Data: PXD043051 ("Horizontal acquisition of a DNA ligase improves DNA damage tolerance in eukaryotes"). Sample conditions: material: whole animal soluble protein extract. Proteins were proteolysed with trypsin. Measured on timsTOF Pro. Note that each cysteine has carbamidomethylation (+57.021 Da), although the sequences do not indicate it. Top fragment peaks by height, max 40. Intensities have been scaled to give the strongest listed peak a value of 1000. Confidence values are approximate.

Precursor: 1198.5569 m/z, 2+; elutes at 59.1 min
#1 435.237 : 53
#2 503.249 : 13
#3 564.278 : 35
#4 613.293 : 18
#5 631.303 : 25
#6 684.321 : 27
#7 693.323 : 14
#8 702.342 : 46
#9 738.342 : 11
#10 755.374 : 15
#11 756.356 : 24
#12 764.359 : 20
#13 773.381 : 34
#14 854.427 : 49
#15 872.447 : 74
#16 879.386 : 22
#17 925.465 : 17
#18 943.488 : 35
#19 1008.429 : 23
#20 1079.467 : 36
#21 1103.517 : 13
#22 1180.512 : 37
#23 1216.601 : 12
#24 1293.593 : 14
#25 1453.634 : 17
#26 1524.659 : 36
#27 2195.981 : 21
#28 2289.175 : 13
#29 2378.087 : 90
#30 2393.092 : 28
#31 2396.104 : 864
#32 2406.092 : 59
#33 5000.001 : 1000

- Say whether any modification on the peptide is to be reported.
  No modification to report.

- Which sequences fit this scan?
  {"SLTNSQAAVACLTAEDAEEPYR": "very high"}

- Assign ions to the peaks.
  435.237 is y3, 564.278 is y4, 693.323 is y5, 764.359 is y6, 879.386 is y7, 1008.429 is y8, 1079.467 is y9, 1180.512 is y10, 1293.593 is y11, 1453.634 is y12, 1524.659 is y13, 2195.981 is y20, 503.249 is b5, 631.303 is b6, 702.342 is b7, 773.381 is b8, 872.447 is b9, 943.488 is b10, 1103.517 is b11, 1216.601 is b12, 613.293 is b6-18, 755.374 is b8-18, 756.356 is b8-17, 2396.104 is p

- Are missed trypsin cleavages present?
  None were missed.

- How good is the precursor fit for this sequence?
  Compared with the calculated m/z (1198.5554), the error amounts to +1.3 ppm.

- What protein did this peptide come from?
  Structural maintenance of chromosomes protein (EDS130_LOCUS5709, A0A813SWH6, Adineta ricciae), residues 1121 to 1142 (not unique: other genes encoding it, 5).